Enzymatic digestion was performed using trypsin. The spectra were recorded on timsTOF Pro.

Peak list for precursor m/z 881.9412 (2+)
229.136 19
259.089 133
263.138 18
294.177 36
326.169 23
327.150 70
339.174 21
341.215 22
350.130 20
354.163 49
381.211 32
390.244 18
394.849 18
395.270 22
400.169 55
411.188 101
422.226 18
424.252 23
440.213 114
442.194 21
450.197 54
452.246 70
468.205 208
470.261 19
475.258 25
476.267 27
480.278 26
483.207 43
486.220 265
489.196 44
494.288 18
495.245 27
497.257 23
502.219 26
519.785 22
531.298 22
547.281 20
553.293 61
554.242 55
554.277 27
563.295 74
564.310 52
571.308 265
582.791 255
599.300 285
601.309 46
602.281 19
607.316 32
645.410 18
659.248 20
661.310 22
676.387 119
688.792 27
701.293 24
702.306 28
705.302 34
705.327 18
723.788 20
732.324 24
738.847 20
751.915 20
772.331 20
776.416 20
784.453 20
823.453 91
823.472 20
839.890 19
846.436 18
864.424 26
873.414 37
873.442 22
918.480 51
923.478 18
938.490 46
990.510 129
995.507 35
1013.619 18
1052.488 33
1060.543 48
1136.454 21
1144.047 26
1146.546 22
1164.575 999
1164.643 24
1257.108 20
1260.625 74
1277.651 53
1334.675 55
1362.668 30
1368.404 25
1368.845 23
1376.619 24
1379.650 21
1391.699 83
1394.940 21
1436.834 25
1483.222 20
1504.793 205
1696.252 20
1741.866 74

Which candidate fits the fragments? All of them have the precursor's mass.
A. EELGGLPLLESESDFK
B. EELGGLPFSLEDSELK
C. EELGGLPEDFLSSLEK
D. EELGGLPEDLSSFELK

Pick C, EELGGLPEDFLSSLEK. Matching b and y ions: 10 for A, 10 for B, 14 for C and 11 for D.

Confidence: confident, 99%
Fragment assignments:
y10	1164.575
b6	599.300
b5	486.220
a6	571.308
y10++	582.791
b5-H2O	468.205
y14	1504.793
b2	259.089
y6	676.387
b4-H2O	411.188
y7	823.453
y13	1391.699
y11-NH3	1260.625
y5	563.295
y12	1334.675
y11	1277.651
b3-H2O	354.163
y8	938.490
int. PEDF	489.196
parent-NH3++	873.414
y4	476.267
int. LGGL	341.215
y10-H2O	1146.546
int. PEDFL	602.281